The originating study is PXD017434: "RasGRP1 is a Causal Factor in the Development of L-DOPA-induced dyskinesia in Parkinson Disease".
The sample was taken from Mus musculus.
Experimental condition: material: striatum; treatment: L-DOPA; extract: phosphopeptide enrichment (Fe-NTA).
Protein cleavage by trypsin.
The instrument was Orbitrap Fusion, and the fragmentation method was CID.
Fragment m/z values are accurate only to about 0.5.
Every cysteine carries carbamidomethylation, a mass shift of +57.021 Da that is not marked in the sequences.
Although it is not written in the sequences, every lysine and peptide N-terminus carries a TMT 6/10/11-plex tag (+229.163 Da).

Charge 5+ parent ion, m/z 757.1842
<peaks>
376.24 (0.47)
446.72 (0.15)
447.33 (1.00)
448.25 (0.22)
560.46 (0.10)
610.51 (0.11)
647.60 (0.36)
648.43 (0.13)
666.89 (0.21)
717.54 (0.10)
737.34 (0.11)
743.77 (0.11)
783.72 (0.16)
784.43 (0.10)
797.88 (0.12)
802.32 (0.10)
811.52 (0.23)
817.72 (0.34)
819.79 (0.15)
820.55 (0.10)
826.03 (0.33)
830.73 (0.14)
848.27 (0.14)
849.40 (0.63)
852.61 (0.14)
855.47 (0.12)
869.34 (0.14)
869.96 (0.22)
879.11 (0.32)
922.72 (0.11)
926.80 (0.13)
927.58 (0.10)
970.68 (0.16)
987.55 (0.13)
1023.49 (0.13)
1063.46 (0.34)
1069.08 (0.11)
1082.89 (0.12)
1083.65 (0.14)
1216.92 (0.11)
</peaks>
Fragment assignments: 376.24 is y1 +K, 447.33 is y2 +A, 560.46 is y3 +L, 647.60 is y4 +S, 610.51 is y10 2+, 666.89 is y11 2+ +L, 717.54 is y12 2+ +T, 1023.49 is y18 2+, 869.34 is b14 2+, 970.68 is b16 2+ +DS, 1082.89 is b18 2+ +PQ, 849.40 is b6-H2O, 448.25 is y2 M+1, 648.43 is y4 M+1
Best candidate: HLSNVSSTGS(ph)IDMVDSPQLATLADEVSASLAK
Match probability: 25%
Runners-up: HLSNVSS(ph)TGSIDMVDSPQLATLADEVSASLAK - 20%; HLSNVS(ph)STGSIDMVDSPQLATLADEVSASLAK - 15%; HLS(ph)NVSSTGSIDMVDSPQLATLADEVSASLAK - 15%
The site of the modification is ambiguous.
Observed mass: 3780.885 Da